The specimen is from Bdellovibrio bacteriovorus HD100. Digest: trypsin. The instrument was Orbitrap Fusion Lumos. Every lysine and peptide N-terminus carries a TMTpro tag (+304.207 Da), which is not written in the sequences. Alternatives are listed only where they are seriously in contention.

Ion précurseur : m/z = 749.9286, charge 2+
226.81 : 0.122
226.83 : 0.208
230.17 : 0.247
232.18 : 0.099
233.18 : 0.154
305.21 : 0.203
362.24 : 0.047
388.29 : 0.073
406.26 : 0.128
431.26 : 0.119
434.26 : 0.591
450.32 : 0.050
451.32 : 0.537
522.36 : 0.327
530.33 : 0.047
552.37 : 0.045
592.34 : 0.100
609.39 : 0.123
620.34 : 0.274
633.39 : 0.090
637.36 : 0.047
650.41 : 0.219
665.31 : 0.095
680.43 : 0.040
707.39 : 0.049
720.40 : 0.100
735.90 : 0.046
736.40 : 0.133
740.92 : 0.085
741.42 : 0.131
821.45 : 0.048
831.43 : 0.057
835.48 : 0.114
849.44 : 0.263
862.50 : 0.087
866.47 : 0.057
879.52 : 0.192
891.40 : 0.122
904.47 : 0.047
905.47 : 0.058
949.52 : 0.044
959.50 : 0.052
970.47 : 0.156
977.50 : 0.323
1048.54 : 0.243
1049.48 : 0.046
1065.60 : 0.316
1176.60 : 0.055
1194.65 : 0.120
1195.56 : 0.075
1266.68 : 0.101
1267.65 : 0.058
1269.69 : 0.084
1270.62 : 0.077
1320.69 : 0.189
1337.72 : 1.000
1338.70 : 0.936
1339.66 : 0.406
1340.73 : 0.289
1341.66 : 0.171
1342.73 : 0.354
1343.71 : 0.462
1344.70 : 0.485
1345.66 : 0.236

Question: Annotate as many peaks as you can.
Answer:
  451.32 y1
  522.36 y2
  650.41 y3
  879.52 y5
  1065.60 y6
  434.26 b1
  620.34 b2
  849.44 b4
  977.50 b5
  1048.54 b6
  633.39 y3-NH3
  862.50 y5-NH3
  431.26 y5-H2O 2+
  831.43 b4-H2O
  959.50 b5-H2O
  406.26 a1
  592.34 a2
  720.40 a3
  821.45 a4
  740.92 precursor-H2O 2+
  741.42 precursor-NH3 2+
  305.21 intact tag

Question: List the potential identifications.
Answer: EWQTQAK
Probability correct: 0.98

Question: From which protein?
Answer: Uncharacterized protein (Bd2587, Q6MK27), residues 226 to 232.

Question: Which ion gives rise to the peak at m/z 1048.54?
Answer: That's b6 at m/z 1048.54, in other words the first 6 residues (EWQTQA), charge 1+.

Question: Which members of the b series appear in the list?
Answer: b1, b2, b4, b5 and b6.

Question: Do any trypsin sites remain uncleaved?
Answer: Zero.